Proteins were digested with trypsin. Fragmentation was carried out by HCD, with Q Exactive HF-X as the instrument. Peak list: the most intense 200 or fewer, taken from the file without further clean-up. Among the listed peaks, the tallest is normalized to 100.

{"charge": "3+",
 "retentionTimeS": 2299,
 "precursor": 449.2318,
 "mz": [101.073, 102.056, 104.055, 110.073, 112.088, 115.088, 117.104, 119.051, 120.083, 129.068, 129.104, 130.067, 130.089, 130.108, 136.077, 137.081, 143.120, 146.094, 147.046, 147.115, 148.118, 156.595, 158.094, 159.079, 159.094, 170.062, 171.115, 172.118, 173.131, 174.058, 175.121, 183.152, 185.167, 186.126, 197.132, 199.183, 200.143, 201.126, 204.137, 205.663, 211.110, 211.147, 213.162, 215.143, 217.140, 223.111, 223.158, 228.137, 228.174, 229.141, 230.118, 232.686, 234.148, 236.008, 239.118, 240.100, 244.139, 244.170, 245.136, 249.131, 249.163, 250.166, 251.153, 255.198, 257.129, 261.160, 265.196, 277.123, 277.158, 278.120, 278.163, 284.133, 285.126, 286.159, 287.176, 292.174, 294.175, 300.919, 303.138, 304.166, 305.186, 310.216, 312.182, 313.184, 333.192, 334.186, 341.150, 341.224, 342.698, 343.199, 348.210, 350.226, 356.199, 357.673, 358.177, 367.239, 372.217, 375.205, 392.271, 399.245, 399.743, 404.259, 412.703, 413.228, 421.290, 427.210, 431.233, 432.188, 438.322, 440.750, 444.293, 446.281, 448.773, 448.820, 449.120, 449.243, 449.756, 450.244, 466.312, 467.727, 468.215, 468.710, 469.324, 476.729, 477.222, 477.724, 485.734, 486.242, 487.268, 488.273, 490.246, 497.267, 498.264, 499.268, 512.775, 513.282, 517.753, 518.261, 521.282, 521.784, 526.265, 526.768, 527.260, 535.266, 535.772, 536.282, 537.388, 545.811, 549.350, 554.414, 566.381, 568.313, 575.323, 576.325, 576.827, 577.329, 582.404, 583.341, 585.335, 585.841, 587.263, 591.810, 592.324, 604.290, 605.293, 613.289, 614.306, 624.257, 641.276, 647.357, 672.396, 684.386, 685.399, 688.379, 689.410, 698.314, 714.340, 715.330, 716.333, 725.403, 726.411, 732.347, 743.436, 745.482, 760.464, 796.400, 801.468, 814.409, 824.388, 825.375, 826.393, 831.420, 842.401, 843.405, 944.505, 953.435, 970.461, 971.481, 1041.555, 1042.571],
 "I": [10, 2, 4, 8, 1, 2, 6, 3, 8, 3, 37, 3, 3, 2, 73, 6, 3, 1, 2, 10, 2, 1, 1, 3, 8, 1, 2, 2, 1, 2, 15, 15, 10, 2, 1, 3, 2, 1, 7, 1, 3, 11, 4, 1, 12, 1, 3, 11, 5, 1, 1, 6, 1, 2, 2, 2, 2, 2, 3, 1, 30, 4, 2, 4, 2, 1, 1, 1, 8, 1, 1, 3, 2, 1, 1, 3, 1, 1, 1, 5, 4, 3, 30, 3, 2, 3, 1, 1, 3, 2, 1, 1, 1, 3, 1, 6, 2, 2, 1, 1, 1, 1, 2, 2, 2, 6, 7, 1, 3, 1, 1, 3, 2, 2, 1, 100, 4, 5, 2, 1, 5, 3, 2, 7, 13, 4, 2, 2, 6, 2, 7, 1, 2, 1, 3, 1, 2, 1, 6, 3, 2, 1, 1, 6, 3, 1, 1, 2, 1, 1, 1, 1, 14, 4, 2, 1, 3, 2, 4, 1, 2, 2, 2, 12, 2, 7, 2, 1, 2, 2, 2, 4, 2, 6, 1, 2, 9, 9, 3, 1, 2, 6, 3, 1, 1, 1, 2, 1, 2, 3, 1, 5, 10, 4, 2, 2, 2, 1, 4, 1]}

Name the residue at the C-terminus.
Residue: arginine (R).

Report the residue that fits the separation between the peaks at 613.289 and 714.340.
Measured gap 101.051 versus residue mass 101.048: a match to threonine (T).

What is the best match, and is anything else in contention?
  YLVQQTWDHR: 0.99

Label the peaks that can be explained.
y1 (175.121), y2 (312.182), y2^2 (156.595), y3 (427.210), y4 (613.289), y5 (714.340), y5^2 (357.673), y6 (842.401), y7 (970.461), y7^2 (485.734), y8^2 (535.266), y9^2 (591.810), b2 (277.158), y1-NH3 (158.094), y6-H2O (824.388), y6-NH3 (825.375), y6-H2O^2 (412.703), y7-NH3 (953.435), y7-H2O^2 (476.729), y7-NH3^2 (477.222), y8-H2O^2 (526.265), a2 (249.163), LVQ internal (341.224), VQQ internal (356.199), QQT internal (358.177), immonium Q (101.073), immonium H (110.073), immonium R-NH3 (112.088), immonium Y (136.077), immonium W (159.094), immonium Y 13C (137.081), a2 13C (250.166), b2 13C (278.163), y2 13C (313.184), y7-NH3^2 13C (477.724), y8-H2O^2 13C (526.768), y8^2 13C (535.772), y6 13C (843.405)

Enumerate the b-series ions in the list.
b2.

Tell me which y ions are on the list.
y1, y2, y3, y4, y5, y6, y7, y8 and y9.